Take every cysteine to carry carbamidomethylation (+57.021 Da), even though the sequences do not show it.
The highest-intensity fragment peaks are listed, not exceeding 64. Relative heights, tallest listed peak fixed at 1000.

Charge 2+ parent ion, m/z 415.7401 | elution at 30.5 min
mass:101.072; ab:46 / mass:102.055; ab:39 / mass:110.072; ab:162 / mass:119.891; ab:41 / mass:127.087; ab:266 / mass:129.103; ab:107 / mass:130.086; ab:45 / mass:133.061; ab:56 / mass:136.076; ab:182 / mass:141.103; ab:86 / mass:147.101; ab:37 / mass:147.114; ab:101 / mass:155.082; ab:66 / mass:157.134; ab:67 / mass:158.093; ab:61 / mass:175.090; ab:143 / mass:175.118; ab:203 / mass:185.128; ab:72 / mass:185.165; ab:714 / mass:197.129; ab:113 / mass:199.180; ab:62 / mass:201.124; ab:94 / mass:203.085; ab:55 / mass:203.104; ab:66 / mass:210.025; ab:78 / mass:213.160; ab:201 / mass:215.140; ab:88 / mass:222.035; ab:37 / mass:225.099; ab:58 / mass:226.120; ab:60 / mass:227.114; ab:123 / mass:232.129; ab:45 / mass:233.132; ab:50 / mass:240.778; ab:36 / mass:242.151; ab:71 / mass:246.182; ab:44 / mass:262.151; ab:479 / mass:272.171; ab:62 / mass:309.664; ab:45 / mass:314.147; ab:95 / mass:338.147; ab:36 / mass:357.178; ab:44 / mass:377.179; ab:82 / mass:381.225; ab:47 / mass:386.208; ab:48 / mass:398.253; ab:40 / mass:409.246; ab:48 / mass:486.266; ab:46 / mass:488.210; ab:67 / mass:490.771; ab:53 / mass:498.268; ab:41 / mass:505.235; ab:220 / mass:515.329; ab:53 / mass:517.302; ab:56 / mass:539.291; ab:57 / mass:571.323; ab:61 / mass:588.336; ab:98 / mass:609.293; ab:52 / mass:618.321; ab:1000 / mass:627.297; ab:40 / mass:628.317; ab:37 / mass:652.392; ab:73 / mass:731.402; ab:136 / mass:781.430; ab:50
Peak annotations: y1 175.118; y2 262.151; y3 377.179; y4 505.235; y5 618.321; y5 2+ 309.664; y6 731.402; b2 213.160; y1-NH3 158.093; y4-NH3 488.210; a2 185.165; internal LQ 242.151; internal LQD 357.178; imm. Q 101.072
Proposed sequence: VILQDSR (confidence 99%)
Modifications: none | Molecular formula: C35H63N11O12 | Calculated mass: 829.4658 Da | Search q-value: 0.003 | Measured neutral mass: 829.466 Da

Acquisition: The protein sample was treated with trypsin for digestion. The instrument in this experiment was Q Exactive; ions were fragmented by HCD.